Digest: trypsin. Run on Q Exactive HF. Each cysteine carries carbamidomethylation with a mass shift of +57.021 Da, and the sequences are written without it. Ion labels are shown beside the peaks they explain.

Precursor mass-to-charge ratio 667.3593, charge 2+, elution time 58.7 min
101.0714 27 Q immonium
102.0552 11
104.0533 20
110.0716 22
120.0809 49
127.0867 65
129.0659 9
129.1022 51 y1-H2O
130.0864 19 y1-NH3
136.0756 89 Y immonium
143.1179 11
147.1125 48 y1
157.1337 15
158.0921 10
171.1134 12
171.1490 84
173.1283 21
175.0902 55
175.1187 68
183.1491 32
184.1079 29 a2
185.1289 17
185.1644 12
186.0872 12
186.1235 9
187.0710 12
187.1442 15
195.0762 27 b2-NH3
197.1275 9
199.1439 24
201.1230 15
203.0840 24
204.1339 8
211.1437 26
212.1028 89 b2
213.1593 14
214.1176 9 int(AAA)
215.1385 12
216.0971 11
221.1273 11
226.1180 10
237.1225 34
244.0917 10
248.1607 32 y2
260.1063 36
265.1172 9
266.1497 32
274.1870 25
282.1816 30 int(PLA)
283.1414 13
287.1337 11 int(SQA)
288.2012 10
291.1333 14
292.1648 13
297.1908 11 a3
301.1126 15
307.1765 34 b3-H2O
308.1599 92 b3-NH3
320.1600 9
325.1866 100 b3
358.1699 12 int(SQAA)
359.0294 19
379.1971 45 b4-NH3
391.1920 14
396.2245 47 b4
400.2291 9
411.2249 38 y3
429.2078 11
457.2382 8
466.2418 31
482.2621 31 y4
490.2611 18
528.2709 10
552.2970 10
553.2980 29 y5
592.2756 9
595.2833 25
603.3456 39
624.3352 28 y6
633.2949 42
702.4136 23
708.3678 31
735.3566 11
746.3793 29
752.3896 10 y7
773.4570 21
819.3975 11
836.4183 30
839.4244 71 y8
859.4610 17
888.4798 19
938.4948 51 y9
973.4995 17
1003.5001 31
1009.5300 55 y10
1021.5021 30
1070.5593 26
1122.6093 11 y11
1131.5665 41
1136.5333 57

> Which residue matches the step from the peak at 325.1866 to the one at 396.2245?
A residue mass of 71.0371, that of alanine (A), matches the observed gap of 71.0379.

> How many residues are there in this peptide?
13 residues.

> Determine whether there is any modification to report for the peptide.
Nope.

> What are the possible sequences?
* NPLAVSQAAAYTK (confidence 0.99)